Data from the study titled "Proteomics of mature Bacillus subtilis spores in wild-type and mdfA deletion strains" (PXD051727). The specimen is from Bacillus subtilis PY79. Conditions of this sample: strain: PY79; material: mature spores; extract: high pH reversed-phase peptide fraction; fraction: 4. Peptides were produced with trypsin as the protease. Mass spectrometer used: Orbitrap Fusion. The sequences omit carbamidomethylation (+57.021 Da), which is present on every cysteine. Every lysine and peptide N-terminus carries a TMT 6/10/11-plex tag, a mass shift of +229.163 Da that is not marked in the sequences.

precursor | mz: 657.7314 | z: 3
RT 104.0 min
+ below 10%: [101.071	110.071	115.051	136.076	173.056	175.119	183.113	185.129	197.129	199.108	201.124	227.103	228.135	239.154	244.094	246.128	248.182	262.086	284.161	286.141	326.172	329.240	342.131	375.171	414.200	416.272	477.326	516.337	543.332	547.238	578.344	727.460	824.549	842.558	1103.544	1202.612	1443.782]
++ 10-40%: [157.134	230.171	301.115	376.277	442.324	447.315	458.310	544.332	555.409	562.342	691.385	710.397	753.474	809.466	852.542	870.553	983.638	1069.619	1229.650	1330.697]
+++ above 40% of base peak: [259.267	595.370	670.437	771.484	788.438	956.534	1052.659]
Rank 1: VILDTVLSIPEDAK
Chance of being right: 99%
Calculated monoisotopic mass: 1970.1705 Da | Bond coverage: 12 of 13 | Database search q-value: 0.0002 | Source protein: Riboflavin biosynthesis protein RibD (ribD, P17618) | Protein's organism: Bacillus subtilis | Residues the ladder does not order: S8-I9
Fragment matches: [(376.277, "y1 +K"), (447.315, "y2 +A"), (562.342, "y3 +D"), (691.385, "y4 +E"), (788.438, "y5 +P"), (329.240, "b1 +V"), (442.324, "b2 +I"), (555.409, "b3 +L"), (670.437, "b4 +D"), (771.484, "b5 +T"), (870.553, "b6 +V"), (983.638, "b7 +L"), (544.332, "y3-H2O"), (753.474, "b5-H2O"), (852.542, "b6-H2O"), (1052.659, "b8-H2O"), (842.558, "a6"), (183.113, "int(TV-H2O)"), (199.108, "int(PE-CO)"), (201.124, "int(TV)"), (227.103, "int(PE)"), (342.131, "int(PED)"), (230.171, "intact tag")]